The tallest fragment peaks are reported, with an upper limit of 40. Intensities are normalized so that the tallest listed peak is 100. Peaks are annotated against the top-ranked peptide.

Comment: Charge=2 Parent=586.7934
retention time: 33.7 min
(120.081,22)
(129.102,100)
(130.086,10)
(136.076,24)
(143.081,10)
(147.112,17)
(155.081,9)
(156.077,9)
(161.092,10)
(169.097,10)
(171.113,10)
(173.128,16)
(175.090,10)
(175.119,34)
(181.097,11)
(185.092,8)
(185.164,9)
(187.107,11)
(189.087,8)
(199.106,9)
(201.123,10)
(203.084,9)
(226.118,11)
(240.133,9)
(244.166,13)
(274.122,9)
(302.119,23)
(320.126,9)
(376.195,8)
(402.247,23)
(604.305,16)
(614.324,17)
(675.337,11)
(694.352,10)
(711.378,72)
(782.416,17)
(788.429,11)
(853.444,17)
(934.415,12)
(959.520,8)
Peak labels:
175.119 → y1 +R
402.247 → y3 +NL
614.324 → y5 +PD
711.378 → y6 +P
782.416 → y7 +A
853.444 → y8 +A
189.087 → b2 +ST
320.126 → b3 +M
694.352 → y6-NH3
302.119 → b3-H2O
161.092 → a2
240.133 → int(AAP)
274.122 → int(MAA)
Hits:
1) STMAAPPDNLR (highly likely)
Chemical formula: C48H81N15O17S
Theoretical neutral mass: 1171.5656 Da
Mass error: +5.7 ppm
Bonds covered: 7 of 10
Residues the ladder does not order: S1-T2, P7-D8, N9-L10

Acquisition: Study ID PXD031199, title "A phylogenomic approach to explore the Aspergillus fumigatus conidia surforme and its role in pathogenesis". Conditions of this sample: material: conidial surface peptides (trypsin shaving); medium: potato dextrose agar. The proteins were cleaved with trypsin. Recorded on Q Exactive HF.